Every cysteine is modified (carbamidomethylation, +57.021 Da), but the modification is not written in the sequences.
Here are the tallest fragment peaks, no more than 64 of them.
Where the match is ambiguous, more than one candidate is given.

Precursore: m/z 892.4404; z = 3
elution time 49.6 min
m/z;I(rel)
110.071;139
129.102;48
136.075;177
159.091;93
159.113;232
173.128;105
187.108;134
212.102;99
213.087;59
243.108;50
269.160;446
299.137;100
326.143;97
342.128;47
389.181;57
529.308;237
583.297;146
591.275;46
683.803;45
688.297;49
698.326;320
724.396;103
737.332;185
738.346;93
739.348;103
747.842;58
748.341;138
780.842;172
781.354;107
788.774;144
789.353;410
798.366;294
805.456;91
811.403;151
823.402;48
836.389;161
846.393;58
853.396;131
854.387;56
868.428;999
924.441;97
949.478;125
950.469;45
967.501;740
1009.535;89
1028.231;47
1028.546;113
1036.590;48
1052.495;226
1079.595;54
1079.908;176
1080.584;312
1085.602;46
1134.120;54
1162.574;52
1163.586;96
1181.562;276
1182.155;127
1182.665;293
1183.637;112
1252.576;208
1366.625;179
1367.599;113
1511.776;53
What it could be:
#1 SVTEEIGHAQEANQTLVGIDWQHL (prob. 99%)
Modified residues: none | Elemental formula: C116H179N33O40 | Monoisotopic mass: 2674.2987 Da | Intensity explained: 57% | Bond coverage: 15 of 23 | Protein match: E3 ubiquitin-protein ligase UBR2 (UBR2, Q8IWV8) | Position in protein: 1732-1755 | Observed mass: 2674.299 Da | Order taken from the database: S1-V2, T3-H8, W21-Q22, H23-L24
Marked peaks: 110.071: immonium H, 159.091: immonium W, 159.113: a2, 187.108: b2, 243.108: int. NQ, 269.160: y2, 583.297: y4, 591.275: b11(2+), 698.326: y5, 747.842: b14(2+), 789.353: b15-H2O(2+), 798.366: b15(2+), 811.403: y6, 846.393: b16-NH3(2+), 853.396: b8, 868.428: y7, 924.441: b9, 949.478: y8-H2O, 950.469: y8-NH3, 967.501: y8, 1052.495: b10, 1080.584: y9, 1252.576: b12, 1366.625: b13

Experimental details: The sample was sourced from Homo sapiens. Fragmentation used: HCD.